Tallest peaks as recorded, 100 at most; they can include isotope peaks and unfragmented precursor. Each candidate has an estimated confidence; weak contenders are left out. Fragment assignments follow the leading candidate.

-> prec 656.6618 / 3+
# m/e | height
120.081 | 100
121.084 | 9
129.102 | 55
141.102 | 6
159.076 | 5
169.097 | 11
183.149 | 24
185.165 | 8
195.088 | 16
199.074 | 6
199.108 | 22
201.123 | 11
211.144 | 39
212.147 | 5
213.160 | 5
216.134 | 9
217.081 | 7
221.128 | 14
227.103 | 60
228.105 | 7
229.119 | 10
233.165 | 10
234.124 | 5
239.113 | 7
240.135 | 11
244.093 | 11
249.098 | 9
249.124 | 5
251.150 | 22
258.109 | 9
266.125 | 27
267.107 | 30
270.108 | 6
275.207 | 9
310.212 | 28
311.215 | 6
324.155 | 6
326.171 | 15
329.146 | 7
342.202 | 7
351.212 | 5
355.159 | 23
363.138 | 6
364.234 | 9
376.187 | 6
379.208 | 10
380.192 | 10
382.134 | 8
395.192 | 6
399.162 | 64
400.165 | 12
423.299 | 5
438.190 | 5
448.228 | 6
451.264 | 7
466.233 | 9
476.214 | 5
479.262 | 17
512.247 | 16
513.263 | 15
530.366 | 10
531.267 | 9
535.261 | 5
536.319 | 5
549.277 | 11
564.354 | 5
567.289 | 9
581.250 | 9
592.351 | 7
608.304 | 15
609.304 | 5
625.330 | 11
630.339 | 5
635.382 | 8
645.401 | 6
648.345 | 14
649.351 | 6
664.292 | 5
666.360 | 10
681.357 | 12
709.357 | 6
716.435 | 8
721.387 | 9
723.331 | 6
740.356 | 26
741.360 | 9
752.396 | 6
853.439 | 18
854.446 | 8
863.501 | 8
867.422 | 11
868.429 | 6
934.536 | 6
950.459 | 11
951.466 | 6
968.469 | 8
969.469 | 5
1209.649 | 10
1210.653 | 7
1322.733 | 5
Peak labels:
120.081 → imm F
121.084 → imm F isotope
159.076 → b2
240.135 → internal-PAA
244.093 → y2-H2O
258.109 → internal-AAD
324.155 → internal-PEP
342.202 → internal-LDL
355.159 → internal-PAAD
364.234 → internal-LLH
376.187 → internal-FLD
380.192 → internal-LHE
382.134 → y3-NH3
395.192 → internal-PEPA
399.162 → y3
400.165 → y3 isotope
466.233 → internal-PEPAA
479.262 → internal-DLLH
512.247 → y4
513.263 → b5
608.304 → y5-NH3
609.304 → y5-NH3 isotope
625.330 → y5
681.357 → b7
723.331 → y6-NH3
740.356 → y6
741.360 → y6 isotope
752.396 → b8
853.439 → y7
854.446 → y7 isotope
867.422 → b9
868.429 → b9 isotope
950.459 → b10-H2O
951.466 → b10-H2O isotope
968.469 → b10
969.469 → b10 isotope
Peptide: ASKPEPAADTFLDLLHEN (99%)
Modifications: none
Molecular formula: C87H134N22O30
Calculated mass: 1966.9636 Da
Error: -0.0 ppm
Bonds covered: 11 of 17
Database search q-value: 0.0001
From protein: 60S ribosomal protein (AA0117_g3753, A0A177DWF9)
Neutral mass: 1966.964 Da
Specificity: one end was not made by the enzyme
Residues whose order the peaks leave open: A1-S2, K3-E5, P6-A7, H16-N18

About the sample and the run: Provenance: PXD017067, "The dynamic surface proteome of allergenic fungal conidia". The study profiles surface-exposed and secreted proteins of allergenic fungal conidia by trypsin shaving, comparing the Aspergillus fumigatus surface proteome across growth temperatures and germination stages, and extends the comparison to Alternaria alternata, Penicillium rubens and Cladosporium herbarum. Sample details: organism: Alternaria alternata; material: resting conidia. The sample was digested using trypsin. The measurements were made on Q Exactive.